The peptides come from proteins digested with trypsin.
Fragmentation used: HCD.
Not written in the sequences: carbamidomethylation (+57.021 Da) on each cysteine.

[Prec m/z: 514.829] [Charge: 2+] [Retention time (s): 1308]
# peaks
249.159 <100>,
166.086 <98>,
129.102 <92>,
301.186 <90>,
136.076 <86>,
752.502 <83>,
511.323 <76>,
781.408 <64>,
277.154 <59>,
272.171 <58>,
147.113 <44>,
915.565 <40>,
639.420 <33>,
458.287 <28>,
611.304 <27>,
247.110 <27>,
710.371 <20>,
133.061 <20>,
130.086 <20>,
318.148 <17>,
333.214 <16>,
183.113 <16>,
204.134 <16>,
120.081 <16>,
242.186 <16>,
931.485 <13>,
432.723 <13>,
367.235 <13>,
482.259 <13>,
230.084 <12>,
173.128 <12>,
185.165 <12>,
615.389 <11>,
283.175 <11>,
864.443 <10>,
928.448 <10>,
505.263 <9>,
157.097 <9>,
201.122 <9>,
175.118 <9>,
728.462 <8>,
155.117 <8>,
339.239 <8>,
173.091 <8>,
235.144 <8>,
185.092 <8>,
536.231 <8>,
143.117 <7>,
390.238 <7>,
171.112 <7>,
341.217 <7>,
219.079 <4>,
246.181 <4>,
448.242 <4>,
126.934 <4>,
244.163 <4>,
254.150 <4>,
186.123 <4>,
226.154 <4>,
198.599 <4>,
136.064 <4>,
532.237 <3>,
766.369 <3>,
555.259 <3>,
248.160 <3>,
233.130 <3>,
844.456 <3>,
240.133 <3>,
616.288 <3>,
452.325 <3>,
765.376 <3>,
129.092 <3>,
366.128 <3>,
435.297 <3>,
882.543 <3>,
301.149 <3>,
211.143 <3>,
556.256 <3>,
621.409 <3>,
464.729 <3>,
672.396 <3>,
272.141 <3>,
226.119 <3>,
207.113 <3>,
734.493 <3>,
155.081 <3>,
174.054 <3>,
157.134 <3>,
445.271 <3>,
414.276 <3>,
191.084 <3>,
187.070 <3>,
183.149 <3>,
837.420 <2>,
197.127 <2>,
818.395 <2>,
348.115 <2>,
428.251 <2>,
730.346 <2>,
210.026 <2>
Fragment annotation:
| m/z | ion |
|---|---|
| 147.11 | y1 |
| 204.13 | y2 |
| 301.19 | y3 |
| 511.32 | y5 |
| 639.42 | y6 |
| 752.50 | y7 |
| 915.57 | y8 |
| 458.29 | y8 2+ |
| 277.15 | b2 |
| 390.24 | b3 |
| 615.39 | b5 |
| 882.54 | b8 |
| 129.10 | y1-H2O |
| 130.09 | y1-NH3 |
| 186.12 | y2-H2O |
| 283.18 | y3-H2O |
| 249.16 | a2 |
| 155.08 | internal PG |
| 183.15 | internal PL-CO |
| 211.14 | internal PL |
| 226.15 | internal KP |
| 242.19 | internal LK |
| 339.24 | internal LKP |
| 452.33 | internal LKPL |
| 136.08 | imm Y |
ID: IYLKPLPGK
Confidence: 0.99
Modifications: none; Molecular formula: C51H85N11O11; Backbone bonds with an ion: 8 of 8; Precursor neutral mass: 1027.643 Da; Residues the ladder does not order: none